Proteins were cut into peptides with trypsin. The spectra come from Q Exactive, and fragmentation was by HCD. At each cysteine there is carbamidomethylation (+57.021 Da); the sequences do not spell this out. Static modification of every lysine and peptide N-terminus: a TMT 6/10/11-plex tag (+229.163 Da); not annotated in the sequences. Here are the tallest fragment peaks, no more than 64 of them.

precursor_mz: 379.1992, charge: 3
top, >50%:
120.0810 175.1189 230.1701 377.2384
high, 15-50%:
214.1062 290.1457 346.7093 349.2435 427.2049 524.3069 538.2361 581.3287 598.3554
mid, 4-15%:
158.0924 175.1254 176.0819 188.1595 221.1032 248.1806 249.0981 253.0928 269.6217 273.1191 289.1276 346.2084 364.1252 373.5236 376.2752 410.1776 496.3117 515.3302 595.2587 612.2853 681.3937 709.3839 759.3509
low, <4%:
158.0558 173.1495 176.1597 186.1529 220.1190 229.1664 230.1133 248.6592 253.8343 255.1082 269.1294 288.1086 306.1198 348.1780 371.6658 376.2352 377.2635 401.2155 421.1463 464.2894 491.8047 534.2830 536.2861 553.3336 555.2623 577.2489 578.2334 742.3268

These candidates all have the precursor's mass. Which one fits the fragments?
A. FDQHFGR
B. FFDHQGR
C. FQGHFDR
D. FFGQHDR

Chosen: D (FFGQHDR).

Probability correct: 0.99
Fragment matches: 175.1189 = y1 +R | 290.1457 = y2 +D | 427.2049 = y3 +H | 214.1062 = y3++ | 555.2623 = y4 +Q | 612.2853 = y5 +G | 759.3509 = y6 +F | 377.2384 = b1 +F | 524.3069 = b2 +F | 581.3287 = b3 +G | 709.3839 = b4 +Q | 158.0924 = y1-NH3 | 273.1191 = y2-NH3 | 410.1776 = y3-NH3 | 538.2361 = y4-NH3 | 269.1294 = y4-H2O++ | 269.6217 = y4-NH3++ | 595.2587 = y5-NH3 | 742.3268 = y6-NH3 | 371.6658 = y6-NH3++ | 349.2435 = a1 | 496.3117 = a2 | 553.3336 = a3 | 681.3937 = a4 | 373.5236 = precursor-NH3+++ | 253.0928 = int HD | 120.0810 = imm F | 230.1701 = intact tag